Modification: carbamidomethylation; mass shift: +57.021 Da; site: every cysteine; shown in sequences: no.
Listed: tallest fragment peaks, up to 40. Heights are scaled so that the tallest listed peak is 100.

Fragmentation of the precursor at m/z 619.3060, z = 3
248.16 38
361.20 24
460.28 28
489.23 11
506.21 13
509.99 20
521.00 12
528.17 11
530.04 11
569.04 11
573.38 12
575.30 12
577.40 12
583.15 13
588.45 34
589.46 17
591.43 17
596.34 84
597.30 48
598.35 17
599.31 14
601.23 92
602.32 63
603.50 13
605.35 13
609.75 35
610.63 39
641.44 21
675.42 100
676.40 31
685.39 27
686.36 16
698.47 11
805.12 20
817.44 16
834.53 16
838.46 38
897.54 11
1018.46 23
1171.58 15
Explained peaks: 248.16: y2 +TK | 361.20: y3 +I | 460.28: y4 +V | 588.45: y5 +Q | 675.42: y6 +S | 838.46: y7 +Y | 1171.58: y9 +DW[Dioxidation] | 685.39: b6 | 1018.46: b8 +DW[Dioxidation] | 509.99: b8++ | 591.43: b9++ +Y | 805.12: b13++ | 577.40: y9-H2O++ | 596.34: b5-H2O | 589.46: y5 M+1 | 676.40: y6 M+1
ID: KEENLADW[Dioxidation]YSQVITK (85%)
Modified residues: dioxidation on W8; Elemental formula: C82H126N20O29; Bond coverage: 7 of 14; Source protein: Bifunctional glutamate/proline--tRNA ligase (EPRS1, P07814); Position in protein: 1020-1034; Neutral mass: 1854.896 Da; Residues whose order the peaks leave open: K1-A6, D7-W8, T14-K15

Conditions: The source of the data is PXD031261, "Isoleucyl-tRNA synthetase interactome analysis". The biological material was derived from Homo sapiens. Protease for the digest: trypsin. Instrument used: Orbitrap Fusion Lumos. Fragmentation used: CID. Expect fragment mass errors of up to 0.5 m/z.